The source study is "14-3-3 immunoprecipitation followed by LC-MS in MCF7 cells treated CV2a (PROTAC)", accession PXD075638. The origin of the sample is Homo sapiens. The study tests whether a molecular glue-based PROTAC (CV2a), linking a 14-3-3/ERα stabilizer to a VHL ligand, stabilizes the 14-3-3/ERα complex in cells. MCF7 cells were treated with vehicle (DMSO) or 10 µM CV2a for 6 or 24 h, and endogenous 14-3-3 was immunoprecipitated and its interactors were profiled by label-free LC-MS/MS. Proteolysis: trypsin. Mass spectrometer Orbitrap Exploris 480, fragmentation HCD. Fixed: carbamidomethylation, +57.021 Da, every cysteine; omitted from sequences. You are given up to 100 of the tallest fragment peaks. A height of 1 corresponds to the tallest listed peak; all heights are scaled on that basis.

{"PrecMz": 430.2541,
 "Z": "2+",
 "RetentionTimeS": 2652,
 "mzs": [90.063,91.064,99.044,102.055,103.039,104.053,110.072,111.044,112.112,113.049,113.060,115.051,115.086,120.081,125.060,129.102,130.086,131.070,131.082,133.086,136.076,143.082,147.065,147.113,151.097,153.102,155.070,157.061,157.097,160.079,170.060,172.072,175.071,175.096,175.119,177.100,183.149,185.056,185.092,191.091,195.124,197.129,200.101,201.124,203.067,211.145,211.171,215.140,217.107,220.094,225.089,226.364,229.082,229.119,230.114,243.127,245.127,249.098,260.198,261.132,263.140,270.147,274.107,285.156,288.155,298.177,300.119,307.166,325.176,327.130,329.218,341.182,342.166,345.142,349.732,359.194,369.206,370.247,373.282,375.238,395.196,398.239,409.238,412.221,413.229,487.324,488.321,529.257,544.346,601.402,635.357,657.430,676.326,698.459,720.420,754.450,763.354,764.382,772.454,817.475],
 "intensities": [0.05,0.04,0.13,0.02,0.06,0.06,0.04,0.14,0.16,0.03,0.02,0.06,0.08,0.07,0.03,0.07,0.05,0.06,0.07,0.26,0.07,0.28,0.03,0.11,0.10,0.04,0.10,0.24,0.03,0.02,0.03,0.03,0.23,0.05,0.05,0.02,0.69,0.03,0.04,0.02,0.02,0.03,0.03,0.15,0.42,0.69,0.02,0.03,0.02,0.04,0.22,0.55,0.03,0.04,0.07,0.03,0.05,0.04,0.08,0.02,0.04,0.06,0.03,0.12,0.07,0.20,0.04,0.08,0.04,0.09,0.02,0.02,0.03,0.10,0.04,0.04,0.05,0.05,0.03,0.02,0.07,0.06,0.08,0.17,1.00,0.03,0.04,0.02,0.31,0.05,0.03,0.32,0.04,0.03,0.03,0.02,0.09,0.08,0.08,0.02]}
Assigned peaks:
m/z 147.113: y1+ +K
m/z 544.346: y5+
m/z 657.430: y6+ +L
m/z 329.218: y6++
m/z 772.454: y7+ +D
m/z 130.086: y1-NH3+
m/z 754.450: y7-H2O+
m/z 175.071: a2+
Proposed sequence: SDLAGRLK, 0.80